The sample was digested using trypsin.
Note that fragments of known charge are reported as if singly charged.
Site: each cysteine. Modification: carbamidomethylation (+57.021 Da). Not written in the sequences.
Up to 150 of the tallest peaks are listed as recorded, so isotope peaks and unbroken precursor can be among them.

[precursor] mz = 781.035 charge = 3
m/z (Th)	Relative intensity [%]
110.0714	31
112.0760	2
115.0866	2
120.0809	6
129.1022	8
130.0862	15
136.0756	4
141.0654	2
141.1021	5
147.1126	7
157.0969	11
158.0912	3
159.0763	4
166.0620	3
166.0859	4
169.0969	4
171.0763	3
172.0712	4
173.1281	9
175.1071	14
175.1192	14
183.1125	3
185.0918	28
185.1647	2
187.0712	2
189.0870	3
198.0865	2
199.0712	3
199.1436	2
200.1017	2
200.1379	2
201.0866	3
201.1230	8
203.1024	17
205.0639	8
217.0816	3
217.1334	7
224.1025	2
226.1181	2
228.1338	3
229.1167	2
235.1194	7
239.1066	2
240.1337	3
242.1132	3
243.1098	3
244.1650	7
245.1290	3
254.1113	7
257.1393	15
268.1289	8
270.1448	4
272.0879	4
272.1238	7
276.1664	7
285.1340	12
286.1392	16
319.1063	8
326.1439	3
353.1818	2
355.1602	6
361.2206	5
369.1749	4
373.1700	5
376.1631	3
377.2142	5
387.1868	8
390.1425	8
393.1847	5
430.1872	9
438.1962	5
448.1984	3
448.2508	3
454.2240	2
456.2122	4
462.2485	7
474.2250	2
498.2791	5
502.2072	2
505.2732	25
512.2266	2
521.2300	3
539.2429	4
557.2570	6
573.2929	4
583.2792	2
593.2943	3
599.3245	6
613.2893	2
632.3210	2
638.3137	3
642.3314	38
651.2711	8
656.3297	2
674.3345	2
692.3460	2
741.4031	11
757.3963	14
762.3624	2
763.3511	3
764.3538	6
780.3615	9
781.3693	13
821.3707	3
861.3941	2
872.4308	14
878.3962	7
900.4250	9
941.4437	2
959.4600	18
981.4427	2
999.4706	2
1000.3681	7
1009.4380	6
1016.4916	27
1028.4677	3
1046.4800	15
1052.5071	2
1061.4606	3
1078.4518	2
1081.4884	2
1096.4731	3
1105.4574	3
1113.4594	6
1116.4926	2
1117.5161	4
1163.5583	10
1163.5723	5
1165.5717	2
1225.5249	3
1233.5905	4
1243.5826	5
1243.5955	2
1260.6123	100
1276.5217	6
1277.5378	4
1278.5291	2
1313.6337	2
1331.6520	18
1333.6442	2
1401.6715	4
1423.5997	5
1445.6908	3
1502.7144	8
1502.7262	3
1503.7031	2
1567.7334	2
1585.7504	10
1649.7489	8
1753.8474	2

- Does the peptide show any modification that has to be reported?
  Yes. To report: oxidation on M8.

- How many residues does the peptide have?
  It has 23 residues.

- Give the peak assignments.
  175.1192: y1 +R
276.1664: y2 +T
377.2142: y3 +T
448.2508: y4 +A
505.2732: y5 +G
642.3314: y6 +H
741.4031: y7 +V
1016.4916: y10 +GSM
1163.5583: y11 +F
1260.6123: y12 +P
1331.6520: y13 +A
1445.6908: y14 +N
1502.7144: y15 +G
1649.7489: y16 +M[Oxidation]
203.1024: b2 +TT
692.3460: b7
1081.4884: b11
158.0912: y1-NH3
999.4706: y10-NH3
1243.5826: y12-NH3
1313.6337: y13-H2O
1585.7504: y16-CH4SO
185.0918: b2-H2O
286.1392: b3-H2O
387.1868: b4-H2O
674.3345: b7-H2O
821.3707: b8-H2O
878.3962: b9-H2O
175.1071: a2
141.1021: int. AP-CO
169.0969: int. AP
171.0763: int. TS-H2O
172.0712: int. GN
173.1281: int. TV-CO
183.1125: int. TV-H2O
189.0870: int. TS
201.1230: int. TV
205.0639: int. M[Oxidation]G
217.1334: int. PF-CO
243.1098: int. GNA
245.1290: int. PF
319.1063: int. M[Oxidation]GN
390.1425: int. M[Oxidation]GNA
110.0714: H immonium
120.0809: F immonium

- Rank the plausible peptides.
  TTTTSTVM[Oxidation]GNAPFGSMVHGATTR
How sure: secure, 99%

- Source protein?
  Protein 4.1 homolog isoform X1 (LOC118277426, A0A9R0DGM8, Spodoptera frugiperda), residues 2921 to 2943; the same sequence is also encoded elsewhere (other genes: 1).

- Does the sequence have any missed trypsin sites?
  No missed cleavages.

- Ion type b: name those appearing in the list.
  b2, b7 and b11.

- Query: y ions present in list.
  y1, y2, y3, y4, y5, y6, y7, y10, y11, y12, y13, y14, y15 and y16.